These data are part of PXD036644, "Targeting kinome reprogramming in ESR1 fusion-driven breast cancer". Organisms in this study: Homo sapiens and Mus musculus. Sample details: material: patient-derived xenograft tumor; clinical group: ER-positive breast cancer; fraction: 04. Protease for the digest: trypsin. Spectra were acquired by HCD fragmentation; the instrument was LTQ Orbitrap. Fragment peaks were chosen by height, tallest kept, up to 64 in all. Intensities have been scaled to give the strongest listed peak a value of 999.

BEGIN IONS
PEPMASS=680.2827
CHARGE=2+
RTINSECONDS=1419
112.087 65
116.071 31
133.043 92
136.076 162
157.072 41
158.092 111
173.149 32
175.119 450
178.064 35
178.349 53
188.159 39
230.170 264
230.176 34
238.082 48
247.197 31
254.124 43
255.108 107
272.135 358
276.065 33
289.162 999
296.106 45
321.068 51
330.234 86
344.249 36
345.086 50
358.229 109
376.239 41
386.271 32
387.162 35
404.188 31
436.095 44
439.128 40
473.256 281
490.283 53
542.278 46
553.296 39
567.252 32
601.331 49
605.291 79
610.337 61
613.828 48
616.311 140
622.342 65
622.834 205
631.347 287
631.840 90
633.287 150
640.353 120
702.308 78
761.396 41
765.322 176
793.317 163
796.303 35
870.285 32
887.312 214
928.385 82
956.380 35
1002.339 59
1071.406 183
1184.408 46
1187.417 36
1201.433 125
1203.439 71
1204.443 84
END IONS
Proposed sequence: [TMT6plex]-QDC[Carbamidomethyl]C[Carbamidomethyl]YDNR [0.99]
Mods: a TMT 6/10/11-plex tag on the N-terminus, carbamidomethylation on C3 and carbamidomethylation on C4 | Precursor error: -2.8 ppm | Intensity explained: 65% | Bond coverage: 7 of 7 | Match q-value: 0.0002 | Observed mass: 1358.551 Da
Interpreted peaks:
175.119: y(1)
289.162: y(2)
404.188: y(3)
567.252: y(4)
887.312: y(6)
1002.339: y(7)
358.229: b(1)
473.256: b(2)
633.287: b(3)
793.317: b(4)
956.380: b(5)
1071.406: b(6)
158.092: y(1)-NH3
272.135: y(2)-NH3
387.162: y(3)-NH3
870.285: y(6)-NH3
330.234: a(1)
605.291: a(3)
765.322: a(4)
928.385: a(5)
276.065: DC[Carbamidomethyl] internal
321.068: C[Carbamidomethyl]C[Carbamidomethyl] internal
436.095: DC[Carbamidomethyl]C[Carbamidomethyl] internal
439.128: C[Carbamidomethyl]YD internal
112.087: immonium R-NH3
133.043: immonium C(cam)
136.076: immonium Y
230.170: cleaved tag